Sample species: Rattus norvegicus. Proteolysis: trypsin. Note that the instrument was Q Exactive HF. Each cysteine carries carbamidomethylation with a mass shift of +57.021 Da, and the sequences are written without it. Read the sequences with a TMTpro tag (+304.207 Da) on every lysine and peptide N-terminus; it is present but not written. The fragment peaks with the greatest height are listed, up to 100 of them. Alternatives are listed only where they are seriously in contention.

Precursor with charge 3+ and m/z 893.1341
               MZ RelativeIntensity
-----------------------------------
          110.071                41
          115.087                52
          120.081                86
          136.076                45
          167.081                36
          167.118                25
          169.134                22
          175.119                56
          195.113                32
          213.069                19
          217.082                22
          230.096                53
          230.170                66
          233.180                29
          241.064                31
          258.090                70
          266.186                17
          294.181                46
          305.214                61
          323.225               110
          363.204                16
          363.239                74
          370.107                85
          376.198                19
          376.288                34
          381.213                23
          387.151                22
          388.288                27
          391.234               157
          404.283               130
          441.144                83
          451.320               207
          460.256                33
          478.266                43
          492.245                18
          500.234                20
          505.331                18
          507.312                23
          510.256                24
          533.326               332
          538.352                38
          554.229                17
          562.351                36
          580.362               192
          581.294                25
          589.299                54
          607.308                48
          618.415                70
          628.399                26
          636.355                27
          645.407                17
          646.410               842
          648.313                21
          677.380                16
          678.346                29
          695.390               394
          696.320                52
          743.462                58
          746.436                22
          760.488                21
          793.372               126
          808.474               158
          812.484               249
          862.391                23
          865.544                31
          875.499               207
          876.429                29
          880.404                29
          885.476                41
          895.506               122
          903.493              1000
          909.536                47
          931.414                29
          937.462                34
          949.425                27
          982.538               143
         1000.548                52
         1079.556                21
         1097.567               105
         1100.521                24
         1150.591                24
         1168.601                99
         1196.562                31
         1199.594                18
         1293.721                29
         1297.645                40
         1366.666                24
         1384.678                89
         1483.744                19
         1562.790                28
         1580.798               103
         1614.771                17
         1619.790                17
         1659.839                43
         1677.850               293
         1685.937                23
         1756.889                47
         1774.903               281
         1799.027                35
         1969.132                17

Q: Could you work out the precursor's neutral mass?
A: 2676.380 Da = 3 × (m/z − 1.00728).

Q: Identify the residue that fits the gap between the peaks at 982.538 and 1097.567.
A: Observed difference: 115.029. Matching residue: aspartate (D). Residue mass: 115.027.

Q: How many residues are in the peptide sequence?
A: It contains 19 residues.

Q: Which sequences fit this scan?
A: VEIPCPPPVSEADSSIDEK [near certain]

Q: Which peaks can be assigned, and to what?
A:
903.493	b5+
646.410	b3+
695.390	y3+
533.326	b2+
1677.850	y13+
1774.903	y14+
451.320	y1+
875.499	a5+
580.362	y2+
808.474	y4+
391.234	int(PPPV)
982.538	y6+
404.283	b1+
895.506	y5+
1097.567	y7+
1580.798	y12+
1168.601	y8+
1384.678	y10+
258.090	int(PC)
618.415	a3+
305.214	intact tag
743.462	b4+
230.096	int(PC-CO)
1000.548	b6+
607.308	int(PPPVSE)
1756.889	y14-H2O+
294.181	int(PPV)
1659.839	y13-H2O+
478.266	int(PPPVS)
885.476	b5-H2O+
1297.645	y9+
562.351	y2-H2O+
376.288	a1+
195.113	int(PP)
1293.721	b9+
628.399	b3-H2O+
581.294	int(PPVSEA)
167.118	int(PP-CO)
510.256	int(PPVSE)
1150.591	y8-H2O+
1366.666	y10-H2O+
381.213	int(PPVS)
217.082	int(SE)
648.313	int(PCPPPV)
1079.556	y7-H2O+
1483.744	y11+
505.331	a2+
677.380	y3-H2O+

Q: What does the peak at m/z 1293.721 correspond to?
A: The peak at m/z 1293.721 is the ion b9+, which here means the first 9 residues (VEIPCPPPV), charge 1+.

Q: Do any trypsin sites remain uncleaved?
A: Zero missed sites.

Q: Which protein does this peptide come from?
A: Microtubule-associated protein 2 (Map2, P15146), residues 1178 to 1196.